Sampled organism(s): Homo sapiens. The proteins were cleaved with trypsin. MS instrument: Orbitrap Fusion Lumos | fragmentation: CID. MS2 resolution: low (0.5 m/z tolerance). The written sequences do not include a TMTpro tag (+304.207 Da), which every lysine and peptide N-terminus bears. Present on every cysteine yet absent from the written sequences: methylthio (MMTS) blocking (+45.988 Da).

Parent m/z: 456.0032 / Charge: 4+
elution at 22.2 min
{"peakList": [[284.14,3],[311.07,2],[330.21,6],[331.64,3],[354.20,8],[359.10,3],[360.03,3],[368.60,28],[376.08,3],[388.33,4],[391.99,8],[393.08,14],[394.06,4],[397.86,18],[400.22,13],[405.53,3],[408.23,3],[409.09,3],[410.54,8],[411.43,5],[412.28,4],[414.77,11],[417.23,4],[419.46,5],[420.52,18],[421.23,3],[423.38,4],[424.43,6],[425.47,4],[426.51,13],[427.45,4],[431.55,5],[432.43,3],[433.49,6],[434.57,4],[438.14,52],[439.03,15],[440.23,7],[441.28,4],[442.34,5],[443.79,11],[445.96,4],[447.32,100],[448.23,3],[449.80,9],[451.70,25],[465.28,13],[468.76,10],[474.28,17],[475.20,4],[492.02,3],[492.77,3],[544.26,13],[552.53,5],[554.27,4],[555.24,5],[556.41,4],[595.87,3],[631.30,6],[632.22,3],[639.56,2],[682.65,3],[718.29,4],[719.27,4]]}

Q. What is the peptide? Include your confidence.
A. HKGGDSSSGPQR
Chance of being right: 0.99

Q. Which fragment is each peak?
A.
397.86 → b6³⁺
400.22 → y3
438.14 → b2²⁺
442.34 → b1
451.70 → precursor-H2O⁴⁺
474.28 → y10²⁺
544.26 → y5
631.30 → y6
632.22 → y6 13C
718.29 → y7

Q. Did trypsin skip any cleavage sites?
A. After K2; 1 in total.